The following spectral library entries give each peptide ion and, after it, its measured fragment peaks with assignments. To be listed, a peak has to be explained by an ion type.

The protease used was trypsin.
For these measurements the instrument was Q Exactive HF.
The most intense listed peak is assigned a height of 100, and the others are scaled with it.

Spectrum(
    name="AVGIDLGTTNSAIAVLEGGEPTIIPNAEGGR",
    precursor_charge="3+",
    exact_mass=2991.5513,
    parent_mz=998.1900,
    data=[(102.055,9,"immonium E"),(143.118,11,"a2"),(171.113,17,"b2"),(175.119,21,"y1"),(181.097,14,"PT-H2O internal"),(185.128,9,"AI internal"),(185.165,7,"VL-CO internal"),(187.070,11,"EG internal"),(197.128,9,"TI-H2O internal"),(199.108,13,"PT internal"),(201.124,10,"ID-CO internal"),(212.103,8,"PN internal"),(213.160,8,"VL internal"),(215.139,13,"TI internal"),(228.135,12,"b3"),(229.117,8,"ID internal"),(243.133,17,"LE internal"),(244.093,17,"EGG internal"),(283.139,9,"PNA internal"),(286.141,7,"GID internal"),(289.162,12,"y3"),(294.181,16,"PTI-H2O internal"),(300.155,9,"LEG internal"),(312.191,18,"PTI internal"),(357.176,12,"LEGG internal"),(456.247,9,"b5"),(562.812,9,"y11++"),(700.337,100,"y7"),(813.422,31,"y8"),(926.505,13,"y9"),(1100.557,16,"b12"),(1124.605,85,"y11"),(1213.637,9,"b13"),(1253.649,7,"y12"),(1284.686,10,"b14"),(1310.670,10,"y13"),(1367.704,16,"y14"),(1496.742,10,"y15")]
)
Certainty: 0.99